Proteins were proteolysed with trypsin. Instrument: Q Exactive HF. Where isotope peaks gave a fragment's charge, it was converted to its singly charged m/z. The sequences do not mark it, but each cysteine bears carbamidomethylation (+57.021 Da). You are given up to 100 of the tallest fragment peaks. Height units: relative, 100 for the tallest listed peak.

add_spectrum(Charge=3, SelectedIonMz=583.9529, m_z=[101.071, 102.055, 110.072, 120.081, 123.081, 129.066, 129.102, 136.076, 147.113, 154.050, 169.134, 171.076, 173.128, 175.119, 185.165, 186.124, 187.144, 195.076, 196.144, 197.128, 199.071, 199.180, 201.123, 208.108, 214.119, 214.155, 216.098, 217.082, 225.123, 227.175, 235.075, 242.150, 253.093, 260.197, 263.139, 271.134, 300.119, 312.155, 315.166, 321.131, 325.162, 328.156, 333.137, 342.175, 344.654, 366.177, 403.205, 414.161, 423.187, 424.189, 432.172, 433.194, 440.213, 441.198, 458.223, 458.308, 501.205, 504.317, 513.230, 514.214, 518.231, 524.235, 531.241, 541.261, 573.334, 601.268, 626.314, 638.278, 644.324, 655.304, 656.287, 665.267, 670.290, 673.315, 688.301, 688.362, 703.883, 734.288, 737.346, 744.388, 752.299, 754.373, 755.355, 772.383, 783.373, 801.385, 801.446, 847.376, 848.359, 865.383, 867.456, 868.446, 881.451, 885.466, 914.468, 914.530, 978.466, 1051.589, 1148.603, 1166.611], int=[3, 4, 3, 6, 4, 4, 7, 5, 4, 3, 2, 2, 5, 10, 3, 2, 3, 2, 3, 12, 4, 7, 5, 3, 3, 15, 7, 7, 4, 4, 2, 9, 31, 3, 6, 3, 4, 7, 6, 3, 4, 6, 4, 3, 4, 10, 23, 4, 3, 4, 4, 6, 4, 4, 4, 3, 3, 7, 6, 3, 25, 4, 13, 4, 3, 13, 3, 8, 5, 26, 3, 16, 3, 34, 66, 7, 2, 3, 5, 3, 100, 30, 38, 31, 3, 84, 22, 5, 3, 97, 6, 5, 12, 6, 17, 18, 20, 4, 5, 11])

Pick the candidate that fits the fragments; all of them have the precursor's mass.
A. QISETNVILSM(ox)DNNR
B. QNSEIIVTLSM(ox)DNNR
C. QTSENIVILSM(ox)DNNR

It is A, QISETNVILSM(ox)DNNR. The counts of b and y ions that match are 14 for A, 10 for B and 12 for C.

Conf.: 99%
Matched peaks: {"101.071": "a1", "102.055": "Imm-E", "173.128": "internal IS-CO", "175.119": "y1", "186.124": "internal NV-CO", "199.071": "internal SE-H2O", "199.180": "internal IL-CO", "201.123": "internal IS", "214.119": "internal NV", "214.155": "a2", "216.098": "internal TN", "217.082": "internal SE", "225.123": "b2-NH3", "227.175": "internal IL", "235.075": "internal SM(ox)", "242.150": "b2", "312.155": "b3-NH3", "315.166": "internal TNV", "333.137": "y5^2", "403.205": "y3", "424.189": "y7-H2O^2", "432.172": "internal SETN", "433.194": "y7^2", "440.213": "b4-H2O", "441.198": "b4-NH3", "458.223": "b4", "501.205": "y4-NH3", "518.231": "y4", "541.261": "b5-H2O", "601.268": "y5-CH4SO", "655.304": "b6-H2O", "656.287": "b6-NH3", "665.267": "y5", "673.315": "b6", "688.301": "y6-CH4SO", "734.288": "y6-H2O", "744.388": "a7", "752.299": "y6", "754.373": "b7-H2O", "755.355": "b7-NH3", "772.383": "b7", "801.385": "y7-CH4SO", "847.376": "y7-H2O", "848.359": "y7-NH3", "865.383": "y7", "867.456": "b8-H2O", "868.446": "b8-NH3", "885.466": "b8", "914.468": "y8-CH4SO", "978.466": "y8"}